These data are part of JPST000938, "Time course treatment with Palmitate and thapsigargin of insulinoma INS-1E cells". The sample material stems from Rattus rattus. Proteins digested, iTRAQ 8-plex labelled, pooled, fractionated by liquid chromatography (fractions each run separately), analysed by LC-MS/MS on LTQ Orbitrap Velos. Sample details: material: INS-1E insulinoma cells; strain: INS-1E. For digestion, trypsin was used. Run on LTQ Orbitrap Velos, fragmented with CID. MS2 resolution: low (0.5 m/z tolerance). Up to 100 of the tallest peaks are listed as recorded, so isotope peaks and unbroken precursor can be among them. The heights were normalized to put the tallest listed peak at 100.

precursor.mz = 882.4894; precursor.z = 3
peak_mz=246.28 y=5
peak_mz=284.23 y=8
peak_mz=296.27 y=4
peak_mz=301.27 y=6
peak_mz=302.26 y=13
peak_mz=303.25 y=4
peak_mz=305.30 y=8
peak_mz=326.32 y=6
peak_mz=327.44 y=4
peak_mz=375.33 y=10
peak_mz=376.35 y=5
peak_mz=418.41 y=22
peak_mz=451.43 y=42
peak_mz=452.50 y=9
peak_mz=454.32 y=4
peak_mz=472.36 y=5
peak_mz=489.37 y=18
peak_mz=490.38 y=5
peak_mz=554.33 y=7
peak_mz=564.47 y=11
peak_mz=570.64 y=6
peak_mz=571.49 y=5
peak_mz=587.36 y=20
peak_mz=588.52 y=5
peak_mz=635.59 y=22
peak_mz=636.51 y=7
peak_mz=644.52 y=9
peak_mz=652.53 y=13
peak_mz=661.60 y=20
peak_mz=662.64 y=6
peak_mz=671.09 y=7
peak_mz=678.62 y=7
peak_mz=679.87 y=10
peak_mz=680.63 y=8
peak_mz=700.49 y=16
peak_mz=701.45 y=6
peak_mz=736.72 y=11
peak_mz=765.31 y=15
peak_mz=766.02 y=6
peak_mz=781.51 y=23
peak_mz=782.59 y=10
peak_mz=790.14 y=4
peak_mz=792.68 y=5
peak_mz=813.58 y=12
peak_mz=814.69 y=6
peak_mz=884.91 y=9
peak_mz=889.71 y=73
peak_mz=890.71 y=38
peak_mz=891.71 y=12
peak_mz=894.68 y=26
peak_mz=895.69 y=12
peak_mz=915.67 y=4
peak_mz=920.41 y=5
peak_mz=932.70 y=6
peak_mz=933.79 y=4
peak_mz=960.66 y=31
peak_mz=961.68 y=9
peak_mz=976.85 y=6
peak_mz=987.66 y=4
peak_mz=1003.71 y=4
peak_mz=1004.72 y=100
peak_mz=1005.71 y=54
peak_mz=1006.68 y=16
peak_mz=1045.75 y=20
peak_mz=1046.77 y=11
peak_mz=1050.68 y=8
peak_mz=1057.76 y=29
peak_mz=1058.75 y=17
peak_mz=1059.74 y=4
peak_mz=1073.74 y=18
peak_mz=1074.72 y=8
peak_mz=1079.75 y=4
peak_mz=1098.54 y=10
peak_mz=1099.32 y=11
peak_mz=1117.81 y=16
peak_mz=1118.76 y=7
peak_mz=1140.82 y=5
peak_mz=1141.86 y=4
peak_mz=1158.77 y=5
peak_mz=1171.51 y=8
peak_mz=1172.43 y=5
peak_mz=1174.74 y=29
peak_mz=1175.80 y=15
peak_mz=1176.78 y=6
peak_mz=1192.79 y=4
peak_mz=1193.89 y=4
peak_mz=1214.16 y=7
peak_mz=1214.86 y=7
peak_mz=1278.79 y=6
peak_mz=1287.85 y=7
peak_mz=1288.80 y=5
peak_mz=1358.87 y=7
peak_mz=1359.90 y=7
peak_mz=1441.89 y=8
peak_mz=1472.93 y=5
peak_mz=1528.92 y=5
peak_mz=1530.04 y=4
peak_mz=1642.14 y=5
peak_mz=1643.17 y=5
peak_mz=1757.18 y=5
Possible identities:
1. [iTRAQ8plex]-LAYELYTEALGIDPNNIK[iTRAQ8plex] (99%)
Mods: an iTRAQ 8-plex tag on the N-terminus and an iTRAQ 8-plex tag on K18
Calculated monoisotopic mass: 2644.4573 Da
Precursor mass error: -4.1 ppm
Share of listed intensity explained: 59%
Bonds covered: 16 of 17
Protein match: DnaJ homolog subfamily C member 7 (Dnajc7, A0A0G2K435)
Residues: 359-376
Measured neutral mass: 2644.446 Da
Residues the ladder does not order: E8-A9
Annotation:
mz,ion
1004.72,y6
889.71,y5
1005.71,y6 13C
451.43,y1
890.71,y5 13C
1057.76,b6
1174.74,y8
894.68,b5
781.51,b4
418.41,b1
661.60,y3-17
489.37,b2
1058.75,b6 13C
1117.81,y7
765.31,b11^2+
1175.80,y8 13C
652.53,b3
895.69,b5 13C
564.47,y2
736.72,b10^2+
1098.54,b17^2+
679.87,y10^2+ or b9^2+
782.59,b4 13C
644.52,y9^2+
452.50,y1 13C
678.62,y3
1118.76,y7 13C
662.64,y3-17 13C
1642.14,b12
1140.82,b7-18
792.68,y4
1158.77,b7
490.38,b2 13C
1643.17,b12 13C
1757.18,b13
1528.92,b11
1141.86,b7-18 13C
987.66,y6-17
1530.04,b11 13C